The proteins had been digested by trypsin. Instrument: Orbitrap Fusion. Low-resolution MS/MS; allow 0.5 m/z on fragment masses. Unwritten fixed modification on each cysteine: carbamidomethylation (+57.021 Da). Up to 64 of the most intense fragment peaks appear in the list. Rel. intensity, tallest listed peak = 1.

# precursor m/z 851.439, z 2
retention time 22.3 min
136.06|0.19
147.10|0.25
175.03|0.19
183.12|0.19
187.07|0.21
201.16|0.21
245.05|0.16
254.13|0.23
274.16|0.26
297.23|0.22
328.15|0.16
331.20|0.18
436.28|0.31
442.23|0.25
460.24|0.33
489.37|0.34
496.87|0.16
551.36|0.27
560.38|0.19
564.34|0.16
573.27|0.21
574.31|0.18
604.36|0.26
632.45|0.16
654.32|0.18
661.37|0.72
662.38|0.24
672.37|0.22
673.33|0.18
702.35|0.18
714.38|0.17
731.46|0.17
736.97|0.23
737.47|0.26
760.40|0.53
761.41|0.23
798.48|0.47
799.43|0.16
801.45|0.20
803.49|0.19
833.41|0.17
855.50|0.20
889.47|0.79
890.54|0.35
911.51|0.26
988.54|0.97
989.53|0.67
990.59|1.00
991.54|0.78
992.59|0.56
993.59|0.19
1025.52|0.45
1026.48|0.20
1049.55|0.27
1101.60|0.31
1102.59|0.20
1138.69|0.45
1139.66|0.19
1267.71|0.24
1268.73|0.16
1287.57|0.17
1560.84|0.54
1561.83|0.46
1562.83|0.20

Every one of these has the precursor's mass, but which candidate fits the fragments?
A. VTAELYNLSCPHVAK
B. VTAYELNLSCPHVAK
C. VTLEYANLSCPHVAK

The answer is B.

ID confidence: high
Annotated peaks: 798.48 y7 | 1025.52 y9 | 1138.69 y10 | 436.28 y4-H2O | 551.36 y5 | 911.51 y8 | 147.10 y1 | 1267.71 y11 | 254.13 b3-H2O | 201.16 b2 | 1026.48 y9 isotope | 136.06 Y immonium | 1139.66 y10 isotope | 183.12 b2-H2O | 564.34 b5 | 1268.73 y11 isotope | 799.43 y7 isotope